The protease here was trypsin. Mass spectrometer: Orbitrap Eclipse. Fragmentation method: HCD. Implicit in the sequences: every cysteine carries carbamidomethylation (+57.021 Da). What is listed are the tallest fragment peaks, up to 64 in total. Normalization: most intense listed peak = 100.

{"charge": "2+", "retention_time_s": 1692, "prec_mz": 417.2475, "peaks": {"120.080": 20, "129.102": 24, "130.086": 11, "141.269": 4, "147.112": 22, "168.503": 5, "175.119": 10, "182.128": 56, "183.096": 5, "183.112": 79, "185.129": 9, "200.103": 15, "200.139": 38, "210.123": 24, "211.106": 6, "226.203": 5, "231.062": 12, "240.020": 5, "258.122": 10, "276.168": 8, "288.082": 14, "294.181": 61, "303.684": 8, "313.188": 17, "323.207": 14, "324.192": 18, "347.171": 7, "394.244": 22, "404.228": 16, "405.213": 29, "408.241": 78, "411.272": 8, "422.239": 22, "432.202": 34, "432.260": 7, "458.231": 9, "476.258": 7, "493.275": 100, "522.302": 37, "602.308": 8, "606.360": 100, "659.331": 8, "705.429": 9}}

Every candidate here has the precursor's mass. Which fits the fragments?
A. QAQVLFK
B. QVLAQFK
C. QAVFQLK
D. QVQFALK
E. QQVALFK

B, sequence QVLAQFK.

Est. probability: 0.99
Interpreted peaks: 147.112 y(1), 294.181 y(2), 422.239 y(3), 493.275 y(4), 606.360 y(5), 303.684 y(5)(2+), 705.429 y(6), 129.102 y(1)-H2O, 130.086 y(1)-NH3, 276.168 y(2)-H2O, 404.228 y(3)-H2O, 405.213 y(3)-NH3, 210.123 b(2)-H2O, 211.106 b(2)-NH3, 323.207 b(3)-H2O, 324.192 b(3)-NH3, 394.244 b(4)-H2O, 522.302 b(5)-H2O, 200.139 a(2), 408.241 parent-H2O(2+), 185.129 int LA, 200.103 int AQ, 313.188 int LAQ, 347.171 int AQF, 120.080 imm F